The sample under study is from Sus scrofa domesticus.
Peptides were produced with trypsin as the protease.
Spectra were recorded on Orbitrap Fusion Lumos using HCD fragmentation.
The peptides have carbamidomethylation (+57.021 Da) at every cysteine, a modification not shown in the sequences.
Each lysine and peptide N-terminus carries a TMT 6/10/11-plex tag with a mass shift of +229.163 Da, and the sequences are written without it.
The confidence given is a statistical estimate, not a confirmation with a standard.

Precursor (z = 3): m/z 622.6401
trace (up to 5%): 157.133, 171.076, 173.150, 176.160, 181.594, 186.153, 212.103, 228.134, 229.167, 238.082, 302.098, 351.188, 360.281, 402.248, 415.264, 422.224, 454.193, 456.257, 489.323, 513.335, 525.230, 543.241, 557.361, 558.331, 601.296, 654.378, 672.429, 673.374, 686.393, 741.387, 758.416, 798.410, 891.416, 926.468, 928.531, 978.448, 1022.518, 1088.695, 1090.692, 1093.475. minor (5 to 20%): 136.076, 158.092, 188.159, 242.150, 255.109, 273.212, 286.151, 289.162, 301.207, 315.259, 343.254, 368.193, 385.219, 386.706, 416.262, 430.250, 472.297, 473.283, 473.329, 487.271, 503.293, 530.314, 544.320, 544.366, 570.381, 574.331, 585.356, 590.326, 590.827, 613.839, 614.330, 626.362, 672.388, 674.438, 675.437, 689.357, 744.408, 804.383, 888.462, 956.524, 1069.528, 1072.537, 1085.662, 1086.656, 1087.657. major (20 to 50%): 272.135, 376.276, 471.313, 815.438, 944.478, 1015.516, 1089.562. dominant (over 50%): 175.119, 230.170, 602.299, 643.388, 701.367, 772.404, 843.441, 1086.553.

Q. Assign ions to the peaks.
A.
| m/z | ion |
|---|---|
| 175.119 | y1 +R |
| 416.262 | y3 +LQ |
| 503.293 | y4 +S |
| 574.331 | y5 +A |
| 689.357 | y6 +D |
| 804.383 | y7 +D |
| 891.416 | y8 +S |
| 978.448 | y9 +S |
| 1093.475 | y10 +D |
| 343.254 | b1 +I |
| 471.313 | b2 +Q |
| 585.356 | b3 +N |
| 672.388 | b4 +S |
| 888.462 | b6 +TD |
| 158.092 | y1-17 |
| 286.151 | y2-17 |
| 654.378 | b4-18 |
| 315.259 | a1 |
| 557.361 | a3 |
| 230.170 | cleaved tag |

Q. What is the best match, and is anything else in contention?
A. {"IQNSTDSSDDASLQR": "99%"}
Likely also present: AEGDVAALNR (2+, m/z 622.84): y2 289.162, y3 402.248, b2 430.250, y4 473.283, b3 487.271, y5 544.320, b4 602.299, y6 643.388, b5 701.367, y7 758.416, b6 772.404, y8 815.438, b7 843.441, y9 944.478, b8 956.524